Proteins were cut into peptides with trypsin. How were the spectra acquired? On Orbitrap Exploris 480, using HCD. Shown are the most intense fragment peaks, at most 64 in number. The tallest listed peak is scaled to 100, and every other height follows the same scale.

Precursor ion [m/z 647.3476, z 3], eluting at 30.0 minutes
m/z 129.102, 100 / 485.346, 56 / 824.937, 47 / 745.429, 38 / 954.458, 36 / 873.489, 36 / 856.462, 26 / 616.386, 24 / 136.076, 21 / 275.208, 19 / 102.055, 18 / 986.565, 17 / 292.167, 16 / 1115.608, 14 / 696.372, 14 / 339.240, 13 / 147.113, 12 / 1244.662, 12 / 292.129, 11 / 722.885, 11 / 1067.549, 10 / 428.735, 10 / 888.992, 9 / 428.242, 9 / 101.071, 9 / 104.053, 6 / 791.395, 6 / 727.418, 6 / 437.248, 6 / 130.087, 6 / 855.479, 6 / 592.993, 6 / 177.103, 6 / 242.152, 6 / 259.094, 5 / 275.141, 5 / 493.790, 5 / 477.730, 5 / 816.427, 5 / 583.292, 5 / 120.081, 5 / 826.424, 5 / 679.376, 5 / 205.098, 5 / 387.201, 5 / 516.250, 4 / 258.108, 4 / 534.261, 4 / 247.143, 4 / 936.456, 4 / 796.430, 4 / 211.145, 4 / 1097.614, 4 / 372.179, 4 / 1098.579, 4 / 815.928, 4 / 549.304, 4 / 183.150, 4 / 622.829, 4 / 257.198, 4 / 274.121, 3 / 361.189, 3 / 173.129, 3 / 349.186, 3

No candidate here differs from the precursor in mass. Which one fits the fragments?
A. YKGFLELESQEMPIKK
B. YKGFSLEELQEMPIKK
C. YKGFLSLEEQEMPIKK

Candidate B, YKGFSLEELQEMPIKK.

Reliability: very strong, 99%
Assigned peaks:
| m/z | ion |
|---|---|
| 101.071 | imm(Q) |
| 102.055 | imm(E) |
| 104.053 | imm(M) |
| 120.081 | imm(F) |
| 129.102 | y1-H2O |
| 130.087 | y1-NH3 |
| 136.076 | imm(Y) |
| 147.113 | y1 |
| 177.103 | int. GF-CO |
| 183.150 | int. PI-CO |
| 205.098 | int. GF |
| 211.145 | int. PI |
| 242.152 | int. LQ |
| 257.198 | y2-H2O |
| 258.108 | int. QE |
| 259.094 | int. EE |
| 274.121 | int. GFS-H2O |
| 275.141 | b2-NH3 |
| 275.208 | y2 |
| 292.129 | int. GFS |
| 292.167 | b2 |
| 339.240 | int. PIK |
| 349.186 | b3 |
| 372.179 | int. LEE |
| 428.242 | y7-H2O++ |
| 428.735 | y7-NH3++ |
| 437.248 | y7++ |
| 477.730 | b8++ |
| 485.346 | y4 |
| 493.790 | y8++ |
| 549.304 | y9-H2O++ |
| 583.292 | b5 |
| 592.993 | y15+++ |
| 616.386 | y5 |
| 622.829 | y10++ |
| 679.376 | y11++ |
| 696.372 | b6 |
| 722.885 | y12++ |
| 727.418 | y6-H2O |
| 745.429 | y6 |
| 796.430 | y13++ |
| 815.928 | y14-H2O++ |
| 816.427 | y14-NH3++ |
| 824.937 | y14++ |
| 855.479 | y7-H2O |
| 856.462 | y7-NH3 |
| 873.489 | y7 |
| 888.992 | y15++ |
| 936.456 | b8-H2O |
| 954.458 | b8 |
| 986.565 | y8 |
| 1067.549 | b9 |
| 1097.614 | y9-H2O |
| 1098.579 | y9-NH3 |
| 1115.608 | y9 |
| 1244.662 | y10 |